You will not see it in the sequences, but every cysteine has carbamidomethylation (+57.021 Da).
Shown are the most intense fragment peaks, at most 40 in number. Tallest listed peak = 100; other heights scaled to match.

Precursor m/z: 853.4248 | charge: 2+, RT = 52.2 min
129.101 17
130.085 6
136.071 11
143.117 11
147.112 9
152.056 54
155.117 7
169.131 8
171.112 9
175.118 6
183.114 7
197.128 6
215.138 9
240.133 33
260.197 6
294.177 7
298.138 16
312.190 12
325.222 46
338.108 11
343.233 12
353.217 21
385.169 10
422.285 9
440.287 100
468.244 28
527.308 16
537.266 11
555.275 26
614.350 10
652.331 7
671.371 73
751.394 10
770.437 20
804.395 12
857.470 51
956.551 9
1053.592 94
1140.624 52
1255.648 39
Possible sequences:
- AVS[Phospho]LDSPVSVGSSPPVK (prob. 99%)
Molecular formula: C71H121N18O28P
Error: +0.9 ppm
Intensity explained: 77%
Species: Homo sapiens
Marked peaks: 129.101 [y1-H2O], 130.085 [y1-NH3], 143.117 [a2], 147.112 [y1], 169.131 [int(PV-CO)], 171.112 [b2], 197.128 [int(PV)], 240.133 [b3-H3PO4], 325.222 [y3-H2O], 338.108 [b3], 343.233 [y3], 353.217 [b4-H3PO4], 440.287 [y4], 468.244 [b5-H3PO4], 555.275 [b6-H3PO4], 614.350 [y6], 652.331 [b7-H3PO4], 671.371 [y7], 751.394 [b8-H3PO4], 770.437 [y8], 857.470 [y9], 1053.592 [y11], 1140.624 [y12], 1255.648 [y13]

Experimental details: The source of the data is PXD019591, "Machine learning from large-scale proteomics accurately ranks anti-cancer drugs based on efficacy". organism=Homo sapiens. Sample details: material: cancer cell line. The peptides come from proteins digested with trypsin. Source instrument: Q Exactive Plus.